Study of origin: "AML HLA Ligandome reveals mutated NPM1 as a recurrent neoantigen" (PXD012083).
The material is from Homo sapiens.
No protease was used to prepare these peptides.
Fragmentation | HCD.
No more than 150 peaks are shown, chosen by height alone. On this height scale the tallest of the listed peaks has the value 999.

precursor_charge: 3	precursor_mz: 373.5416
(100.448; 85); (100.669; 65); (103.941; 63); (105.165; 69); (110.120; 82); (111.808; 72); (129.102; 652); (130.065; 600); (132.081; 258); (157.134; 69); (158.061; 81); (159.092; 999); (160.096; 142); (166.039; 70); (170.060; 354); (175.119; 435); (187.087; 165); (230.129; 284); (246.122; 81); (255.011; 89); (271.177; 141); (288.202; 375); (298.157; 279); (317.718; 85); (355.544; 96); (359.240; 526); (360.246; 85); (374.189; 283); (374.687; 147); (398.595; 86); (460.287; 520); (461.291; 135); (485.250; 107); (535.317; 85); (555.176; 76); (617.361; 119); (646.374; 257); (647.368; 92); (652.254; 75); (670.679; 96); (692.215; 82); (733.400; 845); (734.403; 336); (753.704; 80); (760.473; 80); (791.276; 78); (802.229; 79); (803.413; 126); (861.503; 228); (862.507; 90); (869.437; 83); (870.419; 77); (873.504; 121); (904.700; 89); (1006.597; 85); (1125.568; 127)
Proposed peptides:
1. AWKSWTALR [98%]
Monoisotopic mass: 1117.6033 Da
Precursor mass error: -0.3 ppm
Explained intensity: 49%
Bond coverage: 7 of 8
Protein match: Protein disulfide-isomerase TMX3 (TMX3, Q96JJ7)
Taxon: Homo sapiens
Precursor neutral mass: 1117.603 Da
Residues the ladder does not order: A1-W2
Annotated peaks:
175.119  y_1
288.202  y_2
359.240  y_3
460.287  y_4
646.374  y_5
733.400  y_6
861.503  y_7
271.177  y_2-NH3
230.129  a_2
159.092  imm W
160.096  imm W isotope
360.246  y_3 isotope
461.291  y_4 isotope
734.403  y_6 isotope
862.507  y_7 isotope